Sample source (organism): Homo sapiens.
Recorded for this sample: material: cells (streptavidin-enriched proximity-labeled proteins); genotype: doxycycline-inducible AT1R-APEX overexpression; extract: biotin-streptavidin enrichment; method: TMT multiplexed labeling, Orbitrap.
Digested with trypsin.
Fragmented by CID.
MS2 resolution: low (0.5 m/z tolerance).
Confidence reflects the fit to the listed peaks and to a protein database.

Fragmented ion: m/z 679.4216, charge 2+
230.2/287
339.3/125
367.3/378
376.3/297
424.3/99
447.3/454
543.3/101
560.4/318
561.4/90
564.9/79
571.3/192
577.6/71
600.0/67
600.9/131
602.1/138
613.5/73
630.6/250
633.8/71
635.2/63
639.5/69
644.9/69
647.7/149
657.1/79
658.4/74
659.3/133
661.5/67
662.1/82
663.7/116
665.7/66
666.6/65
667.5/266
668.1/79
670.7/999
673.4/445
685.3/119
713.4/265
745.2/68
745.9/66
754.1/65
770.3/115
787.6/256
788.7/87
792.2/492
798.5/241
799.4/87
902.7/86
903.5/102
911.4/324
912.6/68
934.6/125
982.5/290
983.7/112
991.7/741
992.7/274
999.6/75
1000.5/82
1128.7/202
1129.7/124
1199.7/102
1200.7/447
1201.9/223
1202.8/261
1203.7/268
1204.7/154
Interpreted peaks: 376.3 y1 +K(tmt), 447.3 y2 +A, 560.4 y3 +L, 673.4 y4 +L, 787.6 y5 +N, 934.6 y6 +F, 991.7 y7 +G, 367.3 b1 +(tmt)-H, 424.3 b2 +G, 571.3 b3 +F, 685.3 b4 +N, 798.5 b5 +L, 911.4 b6 +L, 982.5 b7 +A, 339.3 a1, 543.3 a3 or y3-NH3, 670.7 precursor-H2O²⁺, 561.4 y3 isotope, 788.7 y5 isotope, 799.4 b5 isotope, 912.6 b6 isotope, 983.7 b7 isotope, 992.7 y7 isotope
Hits: {"(tmt)-HGFNLLAK(tmt)": "high"}
Mass error: +0.2 ppm | Intensity explained: 52% | Organism: Homo sapiens | Residues the ladder does not order: none